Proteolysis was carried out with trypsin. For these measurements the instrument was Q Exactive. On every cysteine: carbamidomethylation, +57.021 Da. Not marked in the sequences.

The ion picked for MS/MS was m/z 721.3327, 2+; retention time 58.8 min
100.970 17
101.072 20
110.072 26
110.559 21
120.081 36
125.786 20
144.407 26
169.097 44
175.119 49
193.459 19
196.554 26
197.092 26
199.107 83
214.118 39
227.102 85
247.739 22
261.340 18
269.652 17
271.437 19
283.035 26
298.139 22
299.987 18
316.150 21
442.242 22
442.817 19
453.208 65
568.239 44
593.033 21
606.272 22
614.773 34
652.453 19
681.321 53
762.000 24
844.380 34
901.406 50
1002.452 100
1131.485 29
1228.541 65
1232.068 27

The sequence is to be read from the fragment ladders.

The neutral mass is 1440.651 Da for the 2+ precursor at m/z 721.3327.

y series | from C-terminus | start H2O + H+ (19.018):
y1 175.119: +156.101 = R
y3 453.208: +278.089 = a mass that would fit D + Y, or F + M, or M + M(+15.99)
y4 568.239: +115.031 = D
y5 681.321: +113.082 = L/I
y6 844.380: +163.059 = Y
y7 901.406: +57.026 = G
y8 1002.452: +101.046 = T
y9 1131.485: +129.033 = E
y10 1228.541: +97.056 = P
Final y -> MH+: 213.12 = a mass that would fit G + R, or N + V

Combined: {213.12}PETGYLD{278.089}R. These steps give only the mass of each gap. I and L are not distinguished.

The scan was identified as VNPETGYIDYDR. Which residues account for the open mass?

- VN: calculated 213.111, observed 213.12
- YD: calculated 278.090, observed 278.089
Its calculated mass is 1440.652 Da, and the precursor gives 1440.651.

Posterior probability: 0.99
Fragment matches:
175.119  y1
453.208  y3
568.239  y4
681.321  y5
844.380  y6
901.406  y7
1002.452  y8
1131.485  y9
1228.541  y10
614.773  y10++
214.118  b2
606.272  y10-NH3++
197.092  b2-NH3
199.107  int PE-CO
227.102  int PE